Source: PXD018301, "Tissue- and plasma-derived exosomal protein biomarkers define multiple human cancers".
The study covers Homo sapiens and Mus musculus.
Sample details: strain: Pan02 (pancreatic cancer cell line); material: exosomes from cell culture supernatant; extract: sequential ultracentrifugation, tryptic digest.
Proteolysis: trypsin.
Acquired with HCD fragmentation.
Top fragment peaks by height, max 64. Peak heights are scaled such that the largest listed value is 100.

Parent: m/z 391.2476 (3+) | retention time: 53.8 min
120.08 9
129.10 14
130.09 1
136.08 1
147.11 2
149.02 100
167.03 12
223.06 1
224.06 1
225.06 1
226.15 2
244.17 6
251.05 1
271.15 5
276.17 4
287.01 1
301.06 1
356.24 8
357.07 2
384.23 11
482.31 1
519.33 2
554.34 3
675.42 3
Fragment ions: 147.11 (y1 +K), 244.17 (y2 +P), 519.33 (y4 +FK), 675.42 (y6 +GV), 271.15 (b2 +RN), 384.23 (b3 +I), 554.34 (b5 +IG), 129.10 (y1-18), 130.09 (y1-17), 226.15 (y2-18), 356.24 (a3), 120.08 (imm F)
Top candidate: RNIIGVFKPK
Chance of being right: 99%
PTMs: none
Calculated mass: 1170.7237 Da
Precursor mass error: -2.3 ppm
Matched intensity: 34%
Cleavages seen: 7 of 9
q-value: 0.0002
Protein's organism: Mus musculus
Precursor neutral mass: 1170.721 Da